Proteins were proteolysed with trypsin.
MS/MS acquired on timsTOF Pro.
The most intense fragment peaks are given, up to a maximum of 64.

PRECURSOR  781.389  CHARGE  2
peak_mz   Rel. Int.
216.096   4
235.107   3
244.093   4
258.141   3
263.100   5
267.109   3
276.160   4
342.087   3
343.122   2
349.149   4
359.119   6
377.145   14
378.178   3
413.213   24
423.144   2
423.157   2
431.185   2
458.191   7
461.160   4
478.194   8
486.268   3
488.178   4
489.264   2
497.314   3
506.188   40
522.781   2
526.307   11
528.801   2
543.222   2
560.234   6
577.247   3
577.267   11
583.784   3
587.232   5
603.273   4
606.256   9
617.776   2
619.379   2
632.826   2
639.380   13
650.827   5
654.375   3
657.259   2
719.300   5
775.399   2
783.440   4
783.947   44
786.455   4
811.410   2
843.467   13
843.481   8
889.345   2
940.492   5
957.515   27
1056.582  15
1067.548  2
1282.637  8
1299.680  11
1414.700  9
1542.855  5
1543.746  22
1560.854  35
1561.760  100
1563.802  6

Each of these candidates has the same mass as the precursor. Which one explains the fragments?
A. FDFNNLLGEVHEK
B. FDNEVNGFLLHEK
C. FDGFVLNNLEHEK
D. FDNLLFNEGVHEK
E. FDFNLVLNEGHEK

Answer B: FDNEVNGFLLHEK. Matched b and y ions stand at 5 for A, 15 for B, 5 for C, 6 for D and 5 for E.

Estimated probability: 0.99
Peak identities: 276.160 [y(2)], 413.213 [y(3)], 526.307 [y(4)], 639.380 [y(5)], 786.455 [y(6)], 843.467 [y(7)], 957.515 [y(8)], 1056.582 [y(9)], 528.801 [y(9) 2+], 1299.680 [y(11)], 1414.700 [y(12)], 263.100 [b(2)], 377.145 [b(3)], 506.188 [b(4)], 719.300 [b(6)], 258.141 [y(2)-H2O], 940.492 [y(8)-NH3], 1282.637 [y(11)-NH3], 488.178 [b(4)-H2O], 235.107 [a(2)], 349.149 [a(3)], 478.194 [a(4)], 1561.760 [prec], 359.119 [internal DNE], 458.191 [internal DNEV]